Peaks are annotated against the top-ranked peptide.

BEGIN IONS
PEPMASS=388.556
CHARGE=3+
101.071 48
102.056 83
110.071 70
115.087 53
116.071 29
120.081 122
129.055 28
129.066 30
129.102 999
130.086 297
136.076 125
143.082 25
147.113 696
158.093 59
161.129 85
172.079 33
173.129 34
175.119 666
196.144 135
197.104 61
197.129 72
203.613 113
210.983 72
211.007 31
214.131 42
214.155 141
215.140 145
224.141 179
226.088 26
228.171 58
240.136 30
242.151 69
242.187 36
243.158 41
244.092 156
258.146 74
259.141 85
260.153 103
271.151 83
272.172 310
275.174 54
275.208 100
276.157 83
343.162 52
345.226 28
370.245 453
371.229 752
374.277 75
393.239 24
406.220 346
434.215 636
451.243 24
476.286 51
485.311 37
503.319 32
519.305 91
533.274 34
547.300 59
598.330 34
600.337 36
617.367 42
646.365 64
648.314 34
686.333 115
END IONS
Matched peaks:
102.06,imm(E)
129.10,y1-H2O
130.09,y1-NH3
136.08,imm(Y)
147.11,y1
197.10,b2-NH3
214.13,b2
243.16,a3
271.15,b3
275.21,y2
343.16,internal NEV
374.28,y3
406.22,a4
434.22,b4
485.31,y4-H2O
503.32,y4
519.31,a5
547.30,b5
600.34,y5-NH3
617.37,y5
Shortlist: {"GRGYINEVKK": "99%"}
Modifications: none
Molecular formula: C51H86N16O15
Calculated mass: 1162.6459 Da
Backbone bonds with an ion: 8 of 9
Taxon: Bacillus subtilis
Neutral mass: 1162.646 Da

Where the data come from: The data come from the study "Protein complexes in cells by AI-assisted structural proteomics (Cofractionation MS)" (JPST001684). Sample source (organism): Bacillus subtilis subsp. subtilis str. 168. Conditions of this sample: strain: 168. Cleaved with trypsin. Note that the instrument was Q Exactive.